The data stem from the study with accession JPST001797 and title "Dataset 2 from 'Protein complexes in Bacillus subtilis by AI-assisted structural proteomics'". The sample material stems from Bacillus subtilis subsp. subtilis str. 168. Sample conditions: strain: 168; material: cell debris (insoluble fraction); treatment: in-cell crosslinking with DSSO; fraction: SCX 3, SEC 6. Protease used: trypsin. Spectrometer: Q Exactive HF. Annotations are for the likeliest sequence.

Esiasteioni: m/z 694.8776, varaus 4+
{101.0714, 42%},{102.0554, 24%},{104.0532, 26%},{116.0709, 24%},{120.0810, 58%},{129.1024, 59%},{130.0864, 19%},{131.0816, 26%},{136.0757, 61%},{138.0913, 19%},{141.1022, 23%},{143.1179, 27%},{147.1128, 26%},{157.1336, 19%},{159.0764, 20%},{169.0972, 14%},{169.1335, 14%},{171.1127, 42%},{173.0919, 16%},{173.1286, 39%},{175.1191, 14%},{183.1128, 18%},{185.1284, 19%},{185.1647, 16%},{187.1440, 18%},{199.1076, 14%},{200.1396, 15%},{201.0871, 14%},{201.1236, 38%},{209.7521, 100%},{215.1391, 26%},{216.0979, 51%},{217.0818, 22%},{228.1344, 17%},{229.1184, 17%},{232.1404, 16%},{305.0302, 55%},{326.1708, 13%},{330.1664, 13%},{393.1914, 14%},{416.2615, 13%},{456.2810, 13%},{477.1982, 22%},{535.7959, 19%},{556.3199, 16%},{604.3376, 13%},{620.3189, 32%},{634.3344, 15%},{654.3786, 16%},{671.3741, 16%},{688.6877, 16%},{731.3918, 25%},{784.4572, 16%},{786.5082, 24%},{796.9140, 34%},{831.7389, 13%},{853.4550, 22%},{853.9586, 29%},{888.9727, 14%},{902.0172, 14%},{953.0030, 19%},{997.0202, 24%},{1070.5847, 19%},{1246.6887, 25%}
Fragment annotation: imm. Q (101.07), imm. E (102.06), imm. M (104.05), y(1)-H2O (129.10), y(1)-NH3 (130.09), a(2) (143.12), y(1) (147.11), b(2) (171.11), b(5) (456.28), b(7) (671.37), b(8) (784.46), y(7) (786.51), y(15)++ (853.96), y(18)++ (997.02), b(11) (1070.58)
Likeliest peptide: LGLTASQISQALM(ox)SQTSQEPLTTVKK
Confidence in the match: 90%
Other possibilities: none
Modifications: oxidation on M13; Chemical formula: C118H206N32O42S; Calculated monoisotopic mass: 2775.4688 Da; Error: +4.5 ppm; Share of listed intensity explained: 26%; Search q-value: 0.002; Protein: Swarming motility protein SwrC (swrC, O31501); Stretches of unproven order: L1-G2, L3-A5, S6-Q7, S9-A11, L12-E19, P20-K25